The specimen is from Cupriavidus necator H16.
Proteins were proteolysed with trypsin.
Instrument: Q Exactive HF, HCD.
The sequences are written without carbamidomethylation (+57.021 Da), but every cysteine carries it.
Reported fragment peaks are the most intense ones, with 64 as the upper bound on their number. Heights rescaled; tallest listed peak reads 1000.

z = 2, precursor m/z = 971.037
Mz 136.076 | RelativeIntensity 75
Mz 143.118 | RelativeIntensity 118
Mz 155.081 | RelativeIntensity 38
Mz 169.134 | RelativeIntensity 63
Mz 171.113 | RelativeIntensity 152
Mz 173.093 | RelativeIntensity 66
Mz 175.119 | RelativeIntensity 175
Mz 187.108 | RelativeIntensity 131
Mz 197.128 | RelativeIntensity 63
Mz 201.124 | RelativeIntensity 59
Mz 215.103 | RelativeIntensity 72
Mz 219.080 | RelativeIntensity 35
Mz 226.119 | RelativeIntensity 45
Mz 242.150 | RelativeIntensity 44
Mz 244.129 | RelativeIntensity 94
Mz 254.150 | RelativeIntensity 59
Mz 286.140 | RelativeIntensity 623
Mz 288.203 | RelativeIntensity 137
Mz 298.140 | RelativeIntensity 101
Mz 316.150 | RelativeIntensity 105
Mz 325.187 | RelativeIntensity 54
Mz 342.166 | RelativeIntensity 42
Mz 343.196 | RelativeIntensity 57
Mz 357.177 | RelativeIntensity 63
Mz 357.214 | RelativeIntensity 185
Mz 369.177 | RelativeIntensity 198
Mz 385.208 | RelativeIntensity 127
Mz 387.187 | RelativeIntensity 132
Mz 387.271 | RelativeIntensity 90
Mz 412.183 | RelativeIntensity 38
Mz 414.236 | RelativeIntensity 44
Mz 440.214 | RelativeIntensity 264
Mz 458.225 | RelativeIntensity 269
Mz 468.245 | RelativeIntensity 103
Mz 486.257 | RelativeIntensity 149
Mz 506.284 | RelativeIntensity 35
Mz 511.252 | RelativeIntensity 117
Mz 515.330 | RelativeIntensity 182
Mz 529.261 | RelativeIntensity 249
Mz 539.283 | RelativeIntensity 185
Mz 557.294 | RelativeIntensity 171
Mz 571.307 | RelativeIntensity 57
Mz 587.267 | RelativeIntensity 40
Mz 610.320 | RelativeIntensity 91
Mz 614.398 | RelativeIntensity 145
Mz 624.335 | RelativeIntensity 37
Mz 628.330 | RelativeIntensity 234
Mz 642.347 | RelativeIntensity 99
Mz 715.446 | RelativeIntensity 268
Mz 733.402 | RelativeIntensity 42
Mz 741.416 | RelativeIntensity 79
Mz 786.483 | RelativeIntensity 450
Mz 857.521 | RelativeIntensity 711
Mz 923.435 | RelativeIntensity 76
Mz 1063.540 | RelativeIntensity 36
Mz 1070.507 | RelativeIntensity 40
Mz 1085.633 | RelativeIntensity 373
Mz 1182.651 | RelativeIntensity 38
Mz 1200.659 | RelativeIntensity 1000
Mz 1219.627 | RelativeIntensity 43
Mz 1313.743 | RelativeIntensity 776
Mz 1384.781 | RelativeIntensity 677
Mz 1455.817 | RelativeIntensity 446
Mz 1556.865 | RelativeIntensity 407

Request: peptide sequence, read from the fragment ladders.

The precursor m/z of 971.037 at charge 2+ translates to a neutral mass of 1940.059 Da.

y ladder, read from the C-terminal end, beginning with water plus a proton (19.018):
y1 175.119: +156.101 = R
y2 288.203: +113.084 = L/I
y3 387.271: +99.068 = V
y4 515.330: +128.059 = Q
y5 614.398: +99.068 = V
y6 715.446: +101.048 = T
y7 786.483: +71.037 = A
y8 857.521: +71.038 = A
y10 1085.633: +228.112 = perhaps D + L/I, or E + V, or M + P (order unknown)
y11 1200.659: +115.026 = D
y12 1313.743: +113.084 = L/I
y13 1384.781: +71.038 = A
y14 1455.817: +71.036 = A
y15 1556.865: +101.048 = T
The gap from the last y ion to the whole peptide (MH+) is 384.20, which corresponds to an unresolved gap

Starting from a proton (1.007), the b series reads from the N-terminus:
b2 171.113: +170.106 = perhaps A + V, or G + L/I (order unknown)
b3 286.140: +115.027 = D
b4 385.208: +99.068 = V
b5 486.257: +101.049 = T
b6 557.294: +71.037 = A
b7 628.330: +71.036 = A
b8 741.416: +113.086 = L/I

That gives [gap 170.106]DVTAALD[gap 228.112]AATVQVLR; these steps do not settle the rest. Leu and Ile weigh the same, so both are written L.

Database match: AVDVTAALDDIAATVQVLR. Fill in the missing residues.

170.106: AV, 170.106 by calculation
228.112: DI, 228.111 by calculation
Total: 1940.058 Da calculated, 1940.059 Da from the precursor.

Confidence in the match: confident
Fragment ions: 143.12 = a2; 155.08 = internal TA-18; 171.11 = b2; 173.09 = internal TA; 175.12 = y1; 187.11 = internal VD-28; 201.12 = internal VT; 215.10 = internal VD; 226.12 = internal TAA-18; 244.13 = internal TAA; 286.14 = b3; 288.20 = y2; 298.14 = internal DVT-18; 316.15 = internal DVT; 343.20 = internal VTAA; 357.21 = a4; 385.21 = b4; 387.19 = internal DVTA; 387.27 = y3; 468.25 = b5-18; 486.26 = b5; 515.33 = y4; 539.28 = b6-18; 557.29 = b6; 610.32 = b7-18; 614.40 = y5; 628.33 = b7; 715.45 = y6; 741.42 = b8; 786.48 = y7; 857.52 = y8; 1085.63 = y10; 1182.65 = y11-18; 1200.66 = y11; 1313.74 = y12; 1384.78 = y13; 1455.82 = y14; 1556.87 = y15